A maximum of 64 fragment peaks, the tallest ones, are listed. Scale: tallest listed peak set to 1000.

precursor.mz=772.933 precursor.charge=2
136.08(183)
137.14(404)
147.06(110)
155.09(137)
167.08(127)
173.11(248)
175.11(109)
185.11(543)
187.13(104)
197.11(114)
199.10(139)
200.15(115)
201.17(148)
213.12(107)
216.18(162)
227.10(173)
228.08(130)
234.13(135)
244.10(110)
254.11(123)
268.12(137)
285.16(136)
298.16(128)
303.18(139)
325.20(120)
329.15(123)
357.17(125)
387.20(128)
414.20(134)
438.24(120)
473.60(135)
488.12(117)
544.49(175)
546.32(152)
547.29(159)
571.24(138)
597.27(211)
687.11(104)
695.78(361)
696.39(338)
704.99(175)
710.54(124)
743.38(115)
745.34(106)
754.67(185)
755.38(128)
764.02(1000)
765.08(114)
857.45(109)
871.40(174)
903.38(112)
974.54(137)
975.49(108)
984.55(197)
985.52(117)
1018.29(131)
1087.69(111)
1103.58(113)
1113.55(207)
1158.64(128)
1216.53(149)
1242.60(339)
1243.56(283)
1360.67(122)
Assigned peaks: y1-H2O = 167.08; y1 = 185.11; b2-H2O = 285.16; y2-H2O = 298.16; b2 = 303.18; y3 = 387.20; b3-H2O = 414.20; b7²⁺ = 438.24; y5 = 571.24; y12-H2O²⁺ = 695.78; y12²⁺ = 704.99; b6-H2O = 743.38; precursor-H2O²⁺ = 764.02; b7-H2O = 857.45; y8 = 871.40; b8 = 974.54; b8 13C = 975.49; y9 = 984.55; y9 13C = 985.52; b9 = 1087.69; y10 = 1113.55; b10 = 1158.64; y11 = 1242.60; y11 13C = 1243.56; b12 = 1360.67
Leading candidate: K(+8)R(+10)EELSNVLAAMR(+10) (high)
Modified residues: a heavy SILAC label on K1, a heavy SILAC label on R2 and a heavy SILAC label on R13
Monoisotopic mass: 1543.8499 Da
Species: Homo sapiens
Measured neutral mass: 1543.851 Da
Order not fixed by the main ion series: S6-N7, A11-M12

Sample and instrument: The sample under study is from Homo sapiens. Data acquired on Orbitrap Fusion. Fragment tolerance: 0.5 m/z.